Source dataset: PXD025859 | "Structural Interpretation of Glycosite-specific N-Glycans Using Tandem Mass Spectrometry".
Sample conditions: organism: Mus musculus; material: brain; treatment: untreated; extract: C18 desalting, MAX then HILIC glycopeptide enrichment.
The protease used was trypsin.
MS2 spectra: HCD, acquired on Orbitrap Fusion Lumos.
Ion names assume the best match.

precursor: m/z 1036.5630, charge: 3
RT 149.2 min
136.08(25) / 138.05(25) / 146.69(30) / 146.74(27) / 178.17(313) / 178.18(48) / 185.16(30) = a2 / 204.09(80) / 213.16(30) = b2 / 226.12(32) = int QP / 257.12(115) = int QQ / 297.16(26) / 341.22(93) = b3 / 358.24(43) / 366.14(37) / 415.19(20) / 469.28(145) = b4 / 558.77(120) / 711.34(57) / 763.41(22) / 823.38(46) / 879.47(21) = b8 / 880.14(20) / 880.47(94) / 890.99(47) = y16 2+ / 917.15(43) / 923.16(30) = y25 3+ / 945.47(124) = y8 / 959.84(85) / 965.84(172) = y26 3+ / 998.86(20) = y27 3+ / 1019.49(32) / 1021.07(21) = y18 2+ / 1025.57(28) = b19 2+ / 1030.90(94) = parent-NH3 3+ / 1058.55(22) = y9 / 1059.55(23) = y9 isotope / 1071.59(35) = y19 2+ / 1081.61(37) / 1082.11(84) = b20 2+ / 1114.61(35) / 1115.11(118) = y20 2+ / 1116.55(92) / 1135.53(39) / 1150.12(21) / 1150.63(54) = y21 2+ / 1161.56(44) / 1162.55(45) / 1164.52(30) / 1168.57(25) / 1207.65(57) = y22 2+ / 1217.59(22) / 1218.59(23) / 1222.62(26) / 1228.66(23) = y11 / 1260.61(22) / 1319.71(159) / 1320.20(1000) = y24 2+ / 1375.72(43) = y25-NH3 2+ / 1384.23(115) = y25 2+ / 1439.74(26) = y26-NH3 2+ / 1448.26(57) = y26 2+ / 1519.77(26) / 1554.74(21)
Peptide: LVQQPQNASTFIN[+0.9840]RPALGILPPENFVDK
Conf.: leaning, 80%
Neutral mass: 3106.667 Da